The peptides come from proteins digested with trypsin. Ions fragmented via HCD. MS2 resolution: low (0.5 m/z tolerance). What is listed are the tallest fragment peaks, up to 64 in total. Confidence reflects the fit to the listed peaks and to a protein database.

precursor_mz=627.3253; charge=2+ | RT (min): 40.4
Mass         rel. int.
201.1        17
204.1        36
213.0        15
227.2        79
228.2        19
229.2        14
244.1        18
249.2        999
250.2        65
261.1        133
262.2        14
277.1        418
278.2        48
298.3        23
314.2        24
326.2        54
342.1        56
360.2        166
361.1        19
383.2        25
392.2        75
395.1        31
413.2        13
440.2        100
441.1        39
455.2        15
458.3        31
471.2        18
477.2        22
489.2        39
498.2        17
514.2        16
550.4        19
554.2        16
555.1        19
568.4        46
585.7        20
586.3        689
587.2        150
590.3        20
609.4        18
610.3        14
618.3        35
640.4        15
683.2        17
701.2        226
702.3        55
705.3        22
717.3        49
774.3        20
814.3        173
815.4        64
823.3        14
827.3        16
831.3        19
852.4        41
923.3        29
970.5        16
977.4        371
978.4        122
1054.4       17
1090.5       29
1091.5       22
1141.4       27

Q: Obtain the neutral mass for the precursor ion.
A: Subtract 1.00728 from the m/z and multiply the result by 2: 1252.636 Da.

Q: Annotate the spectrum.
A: y2 +GK (204.1) | y3 +G (261.1) | y4 +V (360.2) | y6 +PE (586.3) | y7 +D (701.2) | y8 +L (814.3) | y9 +Y (977.4) | y10 +L (1090.5) | b2 +YL (277.1) | b3 +Y (440.2) | y6-H2O (568.4) | a2 (249.2) | precursor-H2O^2 (618.3) | y4 iso1 (361.1) | b3 iso1 (441.1) | y6 iso1 (587.2) | y7 iso1 (702.3) | y8 iso1 (815.4) | y9 iso1 (978.4) | y10 iso1 (1091.5)

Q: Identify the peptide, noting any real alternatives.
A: YLYLDPEVGGK, firm, 99%

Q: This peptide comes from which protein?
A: Phosphoribosylformylglycinamidine synthase subunit PurL (purL, P12042), residues 468 to 478.

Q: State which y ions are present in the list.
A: y2, y3, y4, y6, y7, y8, y9 and y10.

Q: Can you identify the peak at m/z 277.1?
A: Ion b2 is the peak at m/z 277.1: the first 2 residues (YL), charge 1+.

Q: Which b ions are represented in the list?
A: b2 and b3.